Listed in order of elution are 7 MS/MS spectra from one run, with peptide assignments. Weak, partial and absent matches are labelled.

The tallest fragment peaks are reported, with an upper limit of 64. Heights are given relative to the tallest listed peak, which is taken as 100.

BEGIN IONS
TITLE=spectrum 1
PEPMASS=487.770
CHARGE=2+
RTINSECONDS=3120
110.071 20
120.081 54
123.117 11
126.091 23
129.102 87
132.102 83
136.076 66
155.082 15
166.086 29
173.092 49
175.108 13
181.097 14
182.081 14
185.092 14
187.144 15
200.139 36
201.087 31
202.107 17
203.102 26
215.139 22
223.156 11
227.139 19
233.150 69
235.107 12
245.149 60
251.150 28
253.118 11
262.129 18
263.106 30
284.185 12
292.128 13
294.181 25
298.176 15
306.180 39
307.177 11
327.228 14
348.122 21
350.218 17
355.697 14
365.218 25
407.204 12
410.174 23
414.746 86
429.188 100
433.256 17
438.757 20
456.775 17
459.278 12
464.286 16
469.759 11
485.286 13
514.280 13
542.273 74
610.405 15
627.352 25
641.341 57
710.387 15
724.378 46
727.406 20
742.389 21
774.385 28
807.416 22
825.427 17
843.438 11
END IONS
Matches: {"YQHIVTTL": 0.95}
Modifications: none
Elemental formula: C45H71N11O13
Calculated mass: 973.5233 Da
Bonds covered: 6 of 7
Protein match: Prenylcysteine oxidase 1 (PCYOX1, Q9UHG3)
Protein positions: 340-347
Peak identities:
mz,ion
132.10,y1
233.15,y2
292.13,b2
429.19,b3
542.27,b4
641.34,b5
742.39,b6
843.44,b7
215.14,y2-18
724.38,b6-18
825.43,b7-18
514.28,a4
350.22,HIV internal
110.07,imm. H
136.08,imm. Y
Looks chimeric with: AEM[Oxidation]YVAKF (2+), giving y1 166.09, b2 201.09, y2 294.18, b3 348.12, y3 365.22, y4 464.29, y5 627.35, y6 774.39

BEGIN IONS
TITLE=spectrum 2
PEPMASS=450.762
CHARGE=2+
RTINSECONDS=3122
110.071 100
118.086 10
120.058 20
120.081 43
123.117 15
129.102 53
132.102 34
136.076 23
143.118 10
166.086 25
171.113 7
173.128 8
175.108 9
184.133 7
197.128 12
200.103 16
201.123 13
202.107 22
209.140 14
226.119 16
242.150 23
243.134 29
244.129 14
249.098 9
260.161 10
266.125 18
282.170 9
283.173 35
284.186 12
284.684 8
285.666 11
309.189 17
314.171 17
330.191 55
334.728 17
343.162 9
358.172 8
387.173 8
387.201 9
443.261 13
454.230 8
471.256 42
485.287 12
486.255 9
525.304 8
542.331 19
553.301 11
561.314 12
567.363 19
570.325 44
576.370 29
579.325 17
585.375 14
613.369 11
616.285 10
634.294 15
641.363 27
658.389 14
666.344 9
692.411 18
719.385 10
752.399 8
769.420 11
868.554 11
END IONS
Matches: {"KDNIVAQL": 0.95}
Modifications: none
Elemental formula: C39H69N11O13
Calculated mass: 899.5076 Da
Bonds covered: 6 of 7
Protein match: Interferon regulatory factor 6 (IRF6, O14896)
Protein positions: 429-436
Peak identities:
mz,ion
132.10,y1
260.16,y2
244.13,b2
358.17,b3
471.26,b4
570.33,b5
285.67,b5(2+)
641.36,b6
769.42,b7
242.15,y2-18
243.13,y2-17
314.17,y3-17
226.12,b2-18
454.23,b4-17
553.30,b5-17
752.40,b7-17
443.26,a4
542.33,a5
613.37,a6
343.16,DNI internal

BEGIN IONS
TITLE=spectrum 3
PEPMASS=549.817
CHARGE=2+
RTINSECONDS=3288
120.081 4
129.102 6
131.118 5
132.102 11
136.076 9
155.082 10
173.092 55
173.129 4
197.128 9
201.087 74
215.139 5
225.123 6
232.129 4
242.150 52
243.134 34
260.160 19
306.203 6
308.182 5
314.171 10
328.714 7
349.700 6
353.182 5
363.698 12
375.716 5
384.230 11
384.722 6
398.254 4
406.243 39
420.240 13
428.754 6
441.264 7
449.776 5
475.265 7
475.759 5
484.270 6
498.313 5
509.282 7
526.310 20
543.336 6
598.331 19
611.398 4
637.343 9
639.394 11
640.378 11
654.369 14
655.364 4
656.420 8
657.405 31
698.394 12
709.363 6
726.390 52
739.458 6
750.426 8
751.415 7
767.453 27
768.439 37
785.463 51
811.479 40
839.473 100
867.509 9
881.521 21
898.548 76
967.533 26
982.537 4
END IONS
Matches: {"AELQRQLQL": 0.95}
Modifications: none
Elemental formula: C47H83N15O15
Calculated mass: 1097.6193 Da
Bonds covered: 7 of 8
Protein match: Cingulin-like protein 1 (CGNL1, Q0VF96)
Protein positions: 624-632
Peak identities:
mz,ion
132.10,y1
260.16,y2
657.41,y5
785.46,y6
898.55,y7
449.78,y7(2+)
201.09,b2
314.17,b3
598.33,b5
726.39,b6
363.70,b6(2+)
839.47,b7
420.24,b7(2+)
967.53,b8
484.27,b8(2+)
242.15,y2-18
243.13,y2-17
640.38,y5-17
768.44,y6-17
384.72,y6-17(2+)
881.52,y7-17
441.26,y7-17(2+)
709.36,b6-17
475.27,b8-18(2+)
475.76,b8-17(2+)
173.09,a2
698.39,a6
811.48,a7
398.25,LQR internal
526.31,LQRQ internal

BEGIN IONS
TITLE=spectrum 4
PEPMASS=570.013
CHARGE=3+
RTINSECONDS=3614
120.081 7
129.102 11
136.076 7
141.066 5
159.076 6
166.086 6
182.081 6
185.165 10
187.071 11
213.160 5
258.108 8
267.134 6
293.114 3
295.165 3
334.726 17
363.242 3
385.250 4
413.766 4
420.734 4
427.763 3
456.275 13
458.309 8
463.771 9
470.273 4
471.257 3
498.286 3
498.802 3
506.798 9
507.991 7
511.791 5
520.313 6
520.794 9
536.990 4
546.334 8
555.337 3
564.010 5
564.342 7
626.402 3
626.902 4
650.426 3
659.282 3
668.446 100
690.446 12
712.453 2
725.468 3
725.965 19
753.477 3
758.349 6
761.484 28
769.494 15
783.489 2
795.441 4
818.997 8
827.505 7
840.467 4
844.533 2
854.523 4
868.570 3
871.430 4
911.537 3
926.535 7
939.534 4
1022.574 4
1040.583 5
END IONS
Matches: unassigned

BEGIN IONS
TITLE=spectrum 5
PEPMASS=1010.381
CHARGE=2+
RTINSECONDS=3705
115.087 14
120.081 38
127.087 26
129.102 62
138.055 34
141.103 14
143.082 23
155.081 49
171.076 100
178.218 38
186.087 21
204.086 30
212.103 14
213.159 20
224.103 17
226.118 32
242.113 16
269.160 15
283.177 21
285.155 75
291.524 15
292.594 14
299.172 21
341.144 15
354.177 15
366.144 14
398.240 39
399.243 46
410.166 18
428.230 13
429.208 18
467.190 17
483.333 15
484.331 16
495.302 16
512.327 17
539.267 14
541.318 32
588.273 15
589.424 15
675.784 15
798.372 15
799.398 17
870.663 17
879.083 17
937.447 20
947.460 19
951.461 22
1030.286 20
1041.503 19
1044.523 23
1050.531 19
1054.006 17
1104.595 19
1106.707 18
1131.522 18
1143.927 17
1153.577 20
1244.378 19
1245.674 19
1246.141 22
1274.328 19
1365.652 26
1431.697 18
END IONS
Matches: no reliable match

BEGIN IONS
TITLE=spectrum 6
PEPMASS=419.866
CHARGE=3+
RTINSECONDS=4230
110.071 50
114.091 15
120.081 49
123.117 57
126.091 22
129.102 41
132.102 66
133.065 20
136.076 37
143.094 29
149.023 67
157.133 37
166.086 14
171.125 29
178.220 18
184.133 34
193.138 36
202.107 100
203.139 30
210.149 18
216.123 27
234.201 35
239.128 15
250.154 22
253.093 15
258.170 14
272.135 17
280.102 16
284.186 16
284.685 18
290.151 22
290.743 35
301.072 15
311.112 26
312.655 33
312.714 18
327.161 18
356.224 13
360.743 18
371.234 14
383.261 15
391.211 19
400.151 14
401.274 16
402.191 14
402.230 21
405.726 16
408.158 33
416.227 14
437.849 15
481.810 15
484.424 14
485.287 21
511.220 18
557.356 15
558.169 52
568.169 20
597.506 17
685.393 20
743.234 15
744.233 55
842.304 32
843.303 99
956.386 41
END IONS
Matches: no reliable match

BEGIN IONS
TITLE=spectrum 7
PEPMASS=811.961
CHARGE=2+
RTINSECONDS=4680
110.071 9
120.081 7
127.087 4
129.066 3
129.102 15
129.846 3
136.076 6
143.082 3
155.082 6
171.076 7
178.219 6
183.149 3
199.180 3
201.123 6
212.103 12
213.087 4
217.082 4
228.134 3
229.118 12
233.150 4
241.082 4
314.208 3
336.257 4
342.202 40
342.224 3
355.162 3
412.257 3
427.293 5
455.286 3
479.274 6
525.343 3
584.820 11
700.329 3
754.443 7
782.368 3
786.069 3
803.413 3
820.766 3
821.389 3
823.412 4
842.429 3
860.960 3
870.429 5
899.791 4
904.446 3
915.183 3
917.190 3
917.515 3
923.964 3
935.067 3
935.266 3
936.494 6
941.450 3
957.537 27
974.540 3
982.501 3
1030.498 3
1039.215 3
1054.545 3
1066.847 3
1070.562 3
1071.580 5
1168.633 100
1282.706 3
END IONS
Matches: no peptide assigned

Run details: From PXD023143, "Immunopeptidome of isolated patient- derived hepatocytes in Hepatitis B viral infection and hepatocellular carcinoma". The biological source of the sample is Homo sapiens. Recorded for this sample: extract: HLA-I bound peptides (immunoprecipitation). Enzyme field: none; sample not digested. Instrument: Orbitrap Fusion Lumos, HCD.